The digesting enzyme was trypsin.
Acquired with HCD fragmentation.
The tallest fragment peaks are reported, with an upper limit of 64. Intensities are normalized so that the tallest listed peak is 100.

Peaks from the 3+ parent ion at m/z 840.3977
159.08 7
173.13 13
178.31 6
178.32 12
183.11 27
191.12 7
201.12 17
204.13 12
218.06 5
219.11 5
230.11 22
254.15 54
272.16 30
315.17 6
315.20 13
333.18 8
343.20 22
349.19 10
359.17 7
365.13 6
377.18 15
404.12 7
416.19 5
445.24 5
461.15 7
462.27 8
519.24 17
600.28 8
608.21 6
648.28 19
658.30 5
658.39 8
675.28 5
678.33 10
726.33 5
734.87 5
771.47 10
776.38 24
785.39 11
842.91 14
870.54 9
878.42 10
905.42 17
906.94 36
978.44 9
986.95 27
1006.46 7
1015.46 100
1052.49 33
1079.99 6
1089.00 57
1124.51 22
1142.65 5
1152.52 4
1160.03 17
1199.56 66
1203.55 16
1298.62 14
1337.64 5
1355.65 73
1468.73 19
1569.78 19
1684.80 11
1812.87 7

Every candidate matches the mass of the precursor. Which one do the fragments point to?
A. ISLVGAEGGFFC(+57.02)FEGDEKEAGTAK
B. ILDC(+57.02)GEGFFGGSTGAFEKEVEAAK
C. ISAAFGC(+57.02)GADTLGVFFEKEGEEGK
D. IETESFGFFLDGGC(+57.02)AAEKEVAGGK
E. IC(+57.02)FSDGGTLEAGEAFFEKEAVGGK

Answer: C

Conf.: 0.99
Identified fragments: 1015.46 [y19++] | 1355.65 [y12] | 1199.56 [y10] | 1089.00 [y20++] | 254.15 [b3-H2O] | 906.94 [y17++] | 1052.49 [y9] | 272.16 [b3] | 986.95 [y18++] | 183.11 [b2-H2O] | 776.38 [y7] | 230.11 [int. SAA] | 1124.51 [y21++] | 343.20 [b4] | 1468.73 [y13] | 1569.78 [y14] | 648.28 [y6] | 519.24 [y5] | 1160.03 [y22++] | 905.42 [y8] | 201.12 [b2] | 1203.55 [y23++] | 377.18 [int. SAAF] | 1298.62 [y11] | 842.91 [y15++] | 173.13 [a2] | 315.20 [a4] | 204.13 [y2] | 1684.80 [y15] | 785.39 [y14++] | 678.33 [y12++] | 878.42 [y16++] | 978.44 [y18-NH3++] | 600.28 [y10++] | 333.18 [y3] | 1006.46 [y19-H2O++] | 191.12 [int. AF-CO] | 159.08 [int. SA] | 404.12 [int. C(+57.02)GAD] | 1812.87 [y17] | 315.17 [y3-H2O] | 1079.99 [y20-H2O++] | 365.13 [int. FGC(+57.02)] | 218.06 [int. GC(+57.02)] | 734.87 [y13++] | 1337.64 [y12-H2O] | 219.11 [int. AF]